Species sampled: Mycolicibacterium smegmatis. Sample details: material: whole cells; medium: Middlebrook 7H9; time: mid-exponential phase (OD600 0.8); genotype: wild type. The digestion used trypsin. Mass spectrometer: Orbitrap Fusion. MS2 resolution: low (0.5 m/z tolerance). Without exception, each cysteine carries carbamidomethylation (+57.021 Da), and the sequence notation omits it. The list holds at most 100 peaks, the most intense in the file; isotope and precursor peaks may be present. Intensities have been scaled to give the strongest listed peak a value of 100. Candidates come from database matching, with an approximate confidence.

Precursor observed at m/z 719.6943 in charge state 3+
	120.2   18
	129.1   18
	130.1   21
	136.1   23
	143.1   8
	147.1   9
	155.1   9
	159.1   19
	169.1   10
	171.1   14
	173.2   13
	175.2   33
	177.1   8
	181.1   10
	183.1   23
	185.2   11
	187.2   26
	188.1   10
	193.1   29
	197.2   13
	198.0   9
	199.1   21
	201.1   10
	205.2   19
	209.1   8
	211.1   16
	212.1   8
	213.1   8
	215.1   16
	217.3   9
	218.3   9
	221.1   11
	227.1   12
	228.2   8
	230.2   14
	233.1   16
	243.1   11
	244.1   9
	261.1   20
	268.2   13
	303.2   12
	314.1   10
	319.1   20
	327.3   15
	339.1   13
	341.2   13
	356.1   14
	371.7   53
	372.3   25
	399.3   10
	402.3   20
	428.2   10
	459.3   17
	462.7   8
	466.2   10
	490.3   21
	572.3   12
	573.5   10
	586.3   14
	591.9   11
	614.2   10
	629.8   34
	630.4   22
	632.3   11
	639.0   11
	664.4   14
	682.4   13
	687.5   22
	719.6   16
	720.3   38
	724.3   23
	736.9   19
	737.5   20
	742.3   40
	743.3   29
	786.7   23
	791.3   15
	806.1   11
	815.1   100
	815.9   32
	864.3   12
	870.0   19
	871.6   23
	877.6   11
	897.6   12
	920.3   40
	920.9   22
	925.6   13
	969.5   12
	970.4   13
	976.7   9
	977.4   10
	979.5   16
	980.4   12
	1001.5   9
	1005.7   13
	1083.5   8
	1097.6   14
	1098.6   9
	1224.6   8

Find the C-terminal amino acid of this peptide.
R, arginine.

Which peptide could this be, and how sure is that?
FGNPLGVVDNSTVDPADRQR
Assignment confidence: almost certain, 99%
Close rivals: none

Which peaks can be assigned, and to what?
{"175.2": "y1", "177.1": "a2", "205.2": "b2", "303.2": "y2", "319.1": "b3", "371.7": "y6(2+)", "459.3": "y3", "586.3": "b6", "629.8": "y11(2+)", "687.5": "y12(2+)", "736.9": "y13(2+)", "742.3": "y6", "786.7": "y14(2+)", "815.1": "y15(2+)", "871.6": "y16(2+)", "920.3": "y17(2+)", "1005.7": "y19(2+)"}

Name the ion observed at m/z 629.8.
m/z 629.8 represents y11(2+), namely the last 11 residues (NSTVDPADRQR), charge 2+.